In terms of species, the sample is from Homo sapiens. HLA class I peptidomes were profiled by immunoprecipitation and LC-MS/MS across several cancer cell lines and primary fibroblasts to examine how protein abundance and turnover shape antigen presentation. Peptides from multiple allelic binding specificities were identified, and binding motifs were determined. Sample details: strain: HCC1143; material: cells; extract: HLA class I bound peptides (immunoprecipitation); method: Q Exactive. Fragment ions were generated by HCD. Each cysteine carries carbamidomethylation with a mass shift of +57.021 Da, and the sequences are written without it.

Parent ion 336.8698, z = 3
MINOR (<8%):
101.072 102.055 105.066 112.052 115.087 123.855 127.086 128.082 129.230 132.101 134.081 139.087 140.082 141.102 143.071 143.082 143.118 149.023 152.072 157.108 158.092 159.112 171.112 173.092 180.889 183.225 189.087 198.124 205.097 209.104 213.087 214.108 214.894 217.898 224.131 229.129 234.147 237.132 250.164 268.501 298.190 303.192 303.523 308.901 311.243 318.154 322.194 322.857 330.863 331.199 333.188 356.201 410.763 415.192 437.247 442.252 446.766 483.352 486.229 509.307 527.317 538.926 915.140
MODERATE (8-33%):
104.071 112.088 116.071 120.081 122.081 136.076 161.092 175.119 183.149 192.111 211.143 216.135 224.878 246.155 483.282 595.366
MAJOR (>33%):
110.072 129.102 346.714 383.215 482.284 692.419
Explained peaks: Imm-H 110.072, Imm-R-17 112.088, y(1)-18 157.108, y(1)-17 158.092, a(2) 161.092, y(1) 175.119, int. PI-28 183.149, b(2) 189.087, y(3)(2+) 192.111, int. SK-18 198.124, int. HA 209.104, int. PI 211.143, int. SK 216.135, y(2)-17 229.129, int. VH 237.132, y(2) 246.155, y(5)(2+) 298.190, precursor-18(3+) 330.863, precursor-17(3+) 331.199, y(6)(2+) 346.714, y(3) 383.215, y(7)(2+) 410.763, y(4) 482.284, b(5)-18 509.307, b(5) 527.317, y(5) 595.366, y(6) 692.419
Best hit: TSKPIVHAR (99%)
Modified residues: none
Chemical formula: C44H77N15O12
Monoisotopic mass: 1007.5876 Da
Mass error: -0.0 ppm
Backbone bonds with an ion: 7 of 8
Order taken from the database: T1-S2